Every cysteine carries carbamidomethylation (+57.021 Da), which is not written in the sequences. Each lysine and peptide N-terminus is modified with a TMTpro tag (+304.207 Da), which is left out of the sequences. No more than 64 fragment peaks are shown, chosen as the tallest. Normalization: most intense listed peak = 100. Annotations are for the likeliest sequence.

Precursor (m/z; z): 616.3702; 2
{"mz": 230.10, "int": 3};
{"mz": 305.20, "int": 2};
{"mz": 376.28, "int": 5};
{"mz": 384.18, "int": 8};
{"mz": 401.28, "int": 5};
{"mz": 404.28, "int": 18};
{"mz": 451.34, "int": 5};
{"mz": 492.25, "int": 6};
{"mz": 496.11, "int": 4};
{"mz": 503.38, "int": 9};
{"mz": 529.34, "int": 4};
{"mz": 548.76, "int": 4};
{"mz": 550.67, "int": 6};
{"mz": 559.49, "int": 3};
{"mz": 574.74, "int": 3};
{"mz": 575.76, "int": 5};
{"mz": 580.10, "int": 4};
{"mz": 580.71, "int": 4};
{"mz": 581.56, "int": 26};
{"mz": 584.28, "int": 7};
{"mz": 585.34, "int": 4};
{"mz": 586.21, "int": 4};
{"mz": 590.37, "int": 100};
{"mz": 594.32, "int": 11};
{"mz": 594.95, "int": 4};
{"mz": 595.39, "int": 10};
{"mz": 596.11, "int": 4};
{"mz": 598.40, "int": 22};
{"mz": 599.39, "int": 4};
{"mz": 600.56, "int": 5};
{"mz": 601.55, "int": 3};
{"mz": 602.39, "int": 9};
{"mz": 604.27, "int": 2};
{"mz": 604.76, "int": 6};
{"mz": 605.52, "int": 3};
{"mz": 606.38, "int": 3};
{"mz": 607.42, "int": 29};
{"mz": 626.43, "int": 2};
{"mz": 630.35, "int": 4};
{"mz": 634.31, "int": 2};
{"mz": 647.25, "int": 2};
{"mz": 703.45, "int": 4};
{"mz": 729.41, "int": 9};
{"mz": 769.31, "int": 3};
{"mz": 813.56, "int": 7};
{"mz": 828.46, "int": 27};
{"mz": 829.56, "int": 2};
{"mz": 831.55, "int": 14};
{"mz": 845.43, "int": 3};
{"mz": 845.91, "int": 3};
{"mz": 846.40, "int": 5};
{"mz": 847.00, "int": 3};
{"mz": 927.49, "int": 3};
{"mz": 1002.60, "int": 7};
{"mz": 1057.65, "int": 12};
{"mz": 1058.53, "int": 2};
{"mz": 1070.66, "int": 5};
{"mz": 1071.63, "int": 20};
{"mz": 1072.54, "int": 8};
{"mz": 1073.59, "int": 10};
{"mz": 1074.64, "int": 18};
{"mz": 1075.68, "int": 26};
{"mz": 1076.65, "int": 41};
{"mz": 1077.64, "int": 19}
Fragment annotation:
| m/z | ion |
|---|---|
| 401.28 | y3 +PER |
| 529.34 | y4 +Q |
| 630.35 | y5 +T |
| 729.41 | y6 +V |
| 828.46 | y7 +V |
| 404.28 | b1 +V |
| 503.38 | b2 +V |
| 602.39 | b3 +V |
| 703.45 | b4 +T |
| 831.55 | b5 +Q |
| 1057.65 | b7 +PE |
| 384.18 | y3-17 |
| 813.56 | b5-18 |
| 376.28 | a1 |
| 607.42 | parent-18^2 |
| 829.56 | y7 isotope |
| 1058.53 | b7 isotope |
Ranked matches:
- VVVTQPER	0.99
Modified residues: only the fixed ones; Chemical formula: C48[13C]7H95N13[15N]2O16; Calculated mass: 1230.7257 Da; Precursor mass error: +0.1 ppm; Intensity explained: 27%; Backbone bonds with an ion: 6 of 7; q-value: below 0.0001; Protein match: Cytochrome bc1 complex Rieske iron-sulfur subunit (KY5_1663, A0A291Q4L8); Protein positions: 88-95; Protein's organism: Streptomyces formicae; Residues the ladder does not order: P6-E7

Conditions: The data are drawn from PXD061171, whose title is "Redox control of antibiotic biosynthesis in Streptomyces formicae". The sample was sourced from Streptomyces formicae. Experimental condition: material: whole-cell biomass; medium: SFM agar; time: 5 days growth. Proteins were subjected to digestion with trypsin. Acquisition details: instrument Orbitrap Eclipse, fragmentation CID. Fragment masses are of low resolution, good to about 0.5 m/z.